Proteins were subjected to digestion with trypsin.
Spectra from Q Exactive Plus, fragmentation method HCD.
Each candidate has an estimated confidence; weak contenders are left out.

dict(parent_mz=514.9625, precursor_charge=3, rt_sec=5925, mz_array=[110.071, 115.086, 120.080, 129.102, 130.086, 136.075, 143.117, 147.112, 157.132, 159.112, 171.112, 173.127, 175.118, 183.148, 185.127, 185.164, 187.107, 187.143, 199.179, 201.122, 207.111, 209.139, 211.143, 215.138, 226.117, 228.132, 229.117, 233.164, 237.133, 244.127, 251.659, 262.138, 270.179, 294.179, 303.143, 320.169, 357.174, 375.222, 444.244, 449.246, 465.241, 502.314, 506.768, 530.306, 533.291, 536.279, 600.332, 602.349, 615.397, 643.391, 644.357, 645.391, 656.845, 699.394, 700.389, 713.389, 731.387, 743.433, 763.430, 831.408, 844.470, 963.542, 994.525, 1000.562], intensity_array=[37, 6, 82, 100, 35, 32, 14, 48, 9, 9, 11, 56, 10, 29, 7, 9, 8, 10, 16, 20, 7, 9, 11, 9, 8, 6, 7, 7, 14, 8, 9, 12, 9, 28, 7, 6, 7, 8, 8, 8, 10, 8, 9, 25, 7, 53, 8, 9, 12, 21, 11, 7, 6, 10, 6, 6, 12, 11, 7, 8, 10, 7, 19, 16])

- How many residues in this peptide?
  It has 14 residues.

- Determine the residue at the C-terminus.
  Lysine (K)

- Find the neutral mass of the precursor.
  1541.866 Da = 3 × (m/z − 1.00728).

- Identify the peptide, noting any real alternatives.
  VSDKIGVIENLLDK (prob. 99%)

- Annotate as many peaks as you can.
  129.102: y1-H2O; 130.086: y1-NH3; 147.112: y1; 159.112: a2; 187.107: b2; 244.127: y2-H2O; 262.138: y2; 375.222: y3; 600.332: b6; 602.349: y5; 699.394: b7; 731.387: y6; 844.470: y7; 1000.562: y9

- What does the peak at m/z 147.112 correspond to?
  That peak, m/z 147.112, is y1: the last residue (K), charge 1+.

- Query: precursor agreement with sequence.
  Theoretical m/z = 514.9628, thus error = -0.5 ppm.

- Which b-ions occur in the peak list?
  b2, b6 and b7.

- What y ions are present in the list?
  y1, y2, y3, y5, y6, y7 and y9.